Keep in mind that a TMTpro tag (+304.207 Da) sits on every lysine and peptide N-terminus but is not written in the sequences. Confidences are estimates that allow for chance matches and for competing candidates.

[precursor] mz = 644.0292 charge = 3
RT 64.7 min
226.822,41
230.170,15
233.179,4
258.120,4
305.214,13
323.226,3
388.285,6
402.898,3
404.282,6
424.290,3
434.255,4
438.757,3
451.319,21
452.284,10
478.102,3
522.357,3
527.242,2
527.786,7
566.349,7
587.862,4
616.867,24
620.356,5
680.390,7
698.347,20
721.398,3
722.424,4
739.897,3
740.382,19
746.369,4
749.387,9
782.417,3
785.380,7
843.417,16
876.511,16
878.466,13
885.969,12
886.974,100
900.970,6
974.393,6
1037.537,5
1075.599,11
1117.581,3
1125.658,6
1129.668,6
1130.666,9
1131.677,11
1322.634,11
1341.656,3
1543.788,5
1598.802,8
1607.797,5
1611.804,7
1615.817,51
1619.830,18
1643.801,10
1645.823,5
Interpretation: FMDSIRPVNDK
Probability: 99%
Theoretical neutral mass: 1929.0639 Da | Explained intensity: 27% | Backbone bonds with an ion: 7 of 10 | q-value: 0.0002 | From protein: EcxA zinc-binding domain-containing protein (Bd1841, Q6MM07) | Protein positions: 718-728 | Organism: Bdellovibrio bacteriovorus | Neutral mass: 1929.066 Da
Fragment matches: 451.319 y1, 566.349 y2, 680.390 y3, 876.511 y5, 438.757 y5++, 616.867 y8++, 739.897 y10++, 452.284 b1, 698.347 b3, 785.380 b4, 527.786 b6++, 740.382 b10++, 1037.537 b6-NH3, 424.290 a1, 305.214 tag ion

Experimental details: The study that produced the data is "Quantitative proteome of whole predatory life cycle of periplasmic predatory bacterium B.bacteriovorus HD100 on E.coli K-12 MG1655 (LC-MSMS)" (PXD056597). Sample species: Bdellovibrio bacteriovorus HD100. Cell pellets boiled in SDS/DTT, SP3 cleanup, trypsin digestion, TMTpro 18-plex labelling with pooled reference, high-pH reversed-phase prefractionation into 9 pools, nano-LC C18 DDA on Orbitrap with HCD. Sample details: strain: HD100 and K-12 MG1655; material: cell pellet; genotype: wild type; medium: Ca/HEPES buffer. The protease used was trypsin. The data come from Orbitrap Fusion Lumos.